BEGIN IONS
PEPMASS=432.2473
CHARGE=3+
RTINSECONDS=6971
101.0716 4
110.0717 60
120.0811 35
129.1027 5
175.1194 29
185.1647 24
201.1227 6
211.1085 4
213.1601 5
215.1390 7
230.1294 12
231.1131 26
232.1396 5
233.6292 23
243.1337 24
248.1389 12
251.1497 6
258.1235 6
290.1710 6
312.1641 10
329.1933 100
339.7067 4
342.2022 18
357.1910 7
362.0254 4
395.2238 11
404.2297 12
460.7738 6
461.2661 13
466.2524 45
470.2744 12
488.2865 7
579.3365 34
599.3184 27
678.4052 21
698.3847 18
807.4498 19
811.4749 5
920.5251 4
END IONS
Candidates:
#1 QFVLEVLHPGR (75%)
#2 QFVLEVIHPGR (20%)
Observed mass: 1293.720 Da
Interpreted peaks (first sequence): 175.1194 [y1 +R]; 232.1396 [y2 +G]; 329.1933 [y3 +P]; 466.2524 [y4 +H]; 233.6292 [y4++]; 579.3365 [y5 +L]; 290.1710 [y5++]; 678.4052 [y6 +V]; 339.7067 [y6++]; 807.4498 [y7 +E]; 404.2297 [y7++]; 920.5251 [y8 +L]; 460.7738 [y8++]; 488.2865 [b4]; 312.1641 [y3-NH3]; 395.2238 [y7-H2O++]; 258.1235 [b2-H2O]; 357.1910 [b3-H2O]; 470.2744 [b4-H2O]; 599.3184 [b5-H2O]; 698.3847 [b6-H2O]; 811.4749 [b7-H2O]; 101.0716 [a1]; 248.1389 [a2]; 185.1647 [internal VL-CO]; 213.1601 [internal VL]; 215.1390 [internal LE-CO]; 243.1337 [internal LE]; 251.1497 [internal LH]; 342.2022 [internal VLE]; 110.0717 [imm. H]; 120.0811 [imm. F]

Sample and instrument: Digestion was done with trypsin. The spectra were recorded on Q Exactive.